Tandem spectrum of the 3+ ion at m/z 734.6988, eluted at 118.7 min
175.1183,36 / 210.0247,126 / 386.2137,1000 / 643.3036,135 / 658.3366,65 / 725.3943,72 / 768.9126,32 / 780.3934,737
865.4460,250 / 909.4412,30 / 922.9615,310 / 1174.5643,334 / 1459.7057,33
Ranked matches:
- NDKDGIPATVERIEYDPNR | good
Formula: C93H148N28O34
Error: +1.5 ppm
Explained intensity: 80%
Cleavages seen: 6 of 18
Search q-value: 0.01
Assigned peaks: 175.1183 (y1), 386.2137 (y3), 643.3036 (b6), 658.3366 (y17³⁺), 780.3934 (y13²⁺), 865.4460 (y15²⁺), 922.9615 (y16²⁺)

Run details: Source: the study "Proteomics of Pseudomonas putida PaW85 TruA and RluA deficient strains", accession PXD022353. The sample originates from Pseudomonas putida KT2440. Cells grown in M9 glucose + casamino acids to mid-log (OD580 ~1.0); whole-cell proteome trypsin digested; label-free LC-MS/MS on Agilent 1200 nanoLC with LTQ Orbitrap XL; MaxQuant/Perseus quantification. The sample: strain: PaW85 (KT2440 isogenic); material: whole cells; genotype: wild type; medium: M9 glucose + casamino acids; time: mid-log phase. For digestion, trypsin was used. Acquisition instrument: LTQ Orbitrap XL.